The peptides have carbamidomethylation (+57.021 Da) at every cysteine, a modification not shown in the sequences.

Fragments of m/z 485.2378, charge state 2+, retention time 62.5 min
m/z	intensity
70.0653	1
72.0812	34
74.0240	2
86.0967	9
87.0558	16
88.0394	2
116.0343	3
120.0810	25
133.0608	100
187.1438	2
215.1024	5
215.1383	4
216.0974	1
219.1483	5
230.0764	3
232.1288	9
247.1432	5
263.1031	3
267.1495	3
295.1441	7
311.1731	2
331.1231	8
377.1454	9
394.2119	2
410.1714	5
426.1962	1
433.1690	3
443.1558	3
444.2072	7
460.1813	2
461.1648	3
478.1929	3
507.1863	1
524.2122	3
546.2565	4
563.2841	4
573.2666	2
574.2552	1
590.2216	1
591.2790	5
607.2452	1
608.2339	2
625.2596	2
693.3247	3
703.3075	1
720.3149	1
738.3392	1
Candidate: LTNDFFVN, very high, 98%
Modifications: none; Chemical formula: C45H64N10O14; Mass error: +0.7 ppm; Cleavages seen: 5 of 7; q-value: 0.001; Organism: Sordaria macrospora; Observed mass: 968.461 Da; Specificity: one end was not made by the enzyme
Peaks accounted for: 133.0608 [y1], 232.1288 [y2], 215.1383 [b2], 444.2072 [b4], 591.2790 [b5], 738.3392 [b6], 116.0343 [y1-NH3], 215.1024 [y2-NH3], 311.1731 [b3-H2O], 426.1962 [b4-H2O], 573.2666 [b5-H2O], 574.2552 [b5-NH3], 187.1438 [a2], 563.2841 [a5], 216.0974 [internal TN], 219.1483 [internal FV-CO], 230.0764 [internal ND], 247.1432 [internal FV], 263.1031 [internal DF], 267.1495 [internal FF-CO], 295.1441 [internal FF], 331.1231 [internal TND], 377.1454 [internal NDF], 394.2119 [internal FFV], 410.1714 [internal DFF], 478.1929 [internal TNDF], 524.2122 [internal NDFF], 72.0812 [Imm-V], 86.0967 [Imm-L/I], 87.0558 [Imm-N], 88.0394 [Imm-D], 120.0810 [Imm-F]

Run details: The sample under study is from Sordaria macrospora. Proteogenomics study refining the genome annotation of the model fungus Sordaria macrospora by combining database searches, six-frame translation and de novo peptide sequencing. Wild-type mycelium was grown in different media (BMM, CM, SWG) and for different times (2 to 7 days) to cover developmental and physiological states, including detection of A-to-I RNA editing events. Sample details: strain: R19027 (wild type); genotype: wild type; genome: PRJNA391581; material: mycelium; time: 7 days; medium: BMM liquid medium; method: trypsin digestion, pH 8. The protease used was trypsin.